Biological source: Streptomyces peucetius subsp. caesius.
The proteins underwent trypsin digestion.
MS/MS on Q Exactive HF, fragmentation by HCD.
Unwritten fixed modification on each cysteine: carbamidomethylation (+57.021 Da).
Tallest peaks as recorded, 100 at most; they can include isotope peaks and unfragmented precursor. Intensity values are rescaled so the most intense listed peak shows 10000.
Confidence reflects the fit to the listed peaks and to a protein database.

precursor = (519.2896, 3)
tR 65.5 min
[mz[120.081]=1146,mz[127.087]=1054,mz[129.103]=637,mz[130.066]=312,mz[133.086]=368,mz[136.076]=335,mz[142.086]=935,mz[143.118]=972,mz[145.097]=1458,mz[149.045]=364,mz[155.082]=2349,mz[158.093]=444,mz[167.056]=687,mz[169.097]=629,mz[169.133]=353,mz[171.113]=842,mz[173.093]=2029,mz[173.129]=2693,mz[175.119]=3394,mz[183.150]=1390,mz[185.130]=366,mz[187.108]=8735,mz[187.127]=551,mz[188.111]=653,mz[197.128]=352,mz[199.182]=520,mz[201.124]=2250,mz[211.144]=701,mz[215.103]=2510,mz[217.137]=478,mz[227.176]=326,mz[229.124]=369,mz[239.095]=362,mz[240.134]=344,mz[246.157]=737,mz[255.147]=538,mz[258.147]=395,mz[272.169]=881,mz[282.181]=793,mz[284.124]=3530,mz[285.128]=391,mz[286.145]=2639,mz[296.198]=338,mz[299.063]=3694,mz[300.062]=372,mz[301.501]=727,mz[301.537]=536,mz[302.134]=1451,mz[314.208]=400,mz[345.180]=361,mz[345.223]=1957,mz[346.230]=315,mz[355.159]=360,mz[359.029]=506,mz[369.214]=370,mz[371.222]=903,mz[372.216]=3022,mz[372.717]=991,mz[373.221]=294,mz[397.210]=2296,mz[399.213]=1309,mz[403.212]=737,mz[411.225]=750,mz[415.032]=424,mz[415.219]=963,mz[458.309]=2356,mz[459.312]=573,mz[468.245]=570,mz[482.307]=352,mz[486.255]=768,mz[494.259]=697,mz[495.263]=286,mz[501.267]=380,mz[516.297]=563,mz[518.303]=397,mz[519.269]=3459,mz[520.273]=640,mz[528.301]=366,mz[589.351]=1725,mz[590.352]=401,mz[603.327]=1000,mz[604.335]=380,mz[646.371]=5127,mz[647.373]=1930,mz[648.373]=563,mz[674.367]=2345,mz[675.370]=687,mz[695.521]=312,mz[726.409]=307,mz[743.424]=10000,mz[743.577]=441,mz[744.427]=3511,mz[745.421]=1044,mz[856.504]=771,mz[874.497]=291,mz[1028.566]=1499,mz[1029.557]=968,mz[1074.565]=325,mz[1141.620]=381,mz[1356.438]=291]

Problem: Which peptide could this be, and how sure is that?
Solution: TAVPIAETVASLMPR (confidence 0.99)

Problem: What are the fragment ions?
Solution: y1 = 175.119 | y2 = 272.169 | y3 = 403.212 | y4 = 516.297 | y5 = 603.327 | y6 = 674.367 | y10 = 1074.565 | b2 = 173.093 | b4 = 369.214 | y1-17 = 158.093 | y2-17 = 255.147 | b2-18 = 155.082 | a2 = 145.097 | y5 isotope = 604.335 | y6 isotope = 675.370

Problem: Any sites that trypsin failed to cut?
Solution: No, none.

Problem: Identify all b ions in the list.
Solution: b2 and b4.